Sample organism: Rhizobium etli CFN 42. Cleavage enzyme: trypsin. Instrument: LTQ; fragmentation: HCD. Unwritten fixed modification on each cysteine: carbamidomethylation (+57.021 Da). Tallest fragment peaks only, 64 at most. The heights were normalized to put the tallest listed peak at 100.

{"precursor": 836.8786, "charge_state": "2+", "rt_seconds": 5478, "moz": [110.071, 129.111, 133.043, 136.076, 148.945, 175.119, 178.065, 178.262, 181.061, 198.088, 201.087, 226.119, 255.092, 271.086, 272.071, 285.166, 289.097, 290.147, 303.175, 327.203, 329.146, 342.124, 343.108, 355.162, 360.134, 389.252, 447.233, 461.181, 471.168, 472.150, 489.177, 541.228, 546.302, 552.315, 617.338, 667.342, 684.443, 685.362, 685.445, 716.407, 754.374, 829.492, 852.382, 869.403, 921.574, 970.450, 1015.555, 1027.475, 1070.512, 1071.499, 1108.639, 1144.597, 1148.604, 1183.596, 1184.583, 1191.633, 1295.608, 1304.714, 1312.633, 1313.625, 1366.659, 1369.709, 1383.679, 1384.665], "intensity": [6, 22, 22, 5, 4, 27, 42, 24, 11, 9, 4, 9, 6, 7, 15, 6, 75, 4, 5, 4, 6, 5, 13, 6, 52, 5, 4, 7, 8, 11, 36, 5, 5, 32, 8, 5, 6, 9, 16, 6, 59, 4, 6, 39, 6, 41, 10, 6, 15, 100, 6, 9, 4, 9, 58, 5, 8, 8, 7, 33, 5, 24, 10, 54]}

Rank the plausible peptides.
CQAEITTN[Deamidated]SDYTIR, 99%

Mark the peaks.
175.119 y(1)
389.252 y(3)
552.315 y(4)
667.342 y(5)
754.374 y(6)
869.403 y(7)
970.450 y(8)
1071.499 y(9)
1184.583 y(10)
1313.625 y(11)
1384.665 y(12)
289.097 b(2)
360.134 b(3)
489.177 b(4)
852.382 y(7)-NH3
1295.608 y(11)-H2O
1366.659 y(12)-H2O
271.086 b(2)-H2O
272.071 b(2)-NH3
342.124 b(3)-H2O
343.108 b(3)-NH3
471.168 b(4)-H2O
472.150 b(4)-NH3
133.043 a(1)
461.181 a(4)
201.087 internal AE
329.146 internal QAE
136.076 imm Y

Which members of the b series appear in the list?
b2, b3 and b4.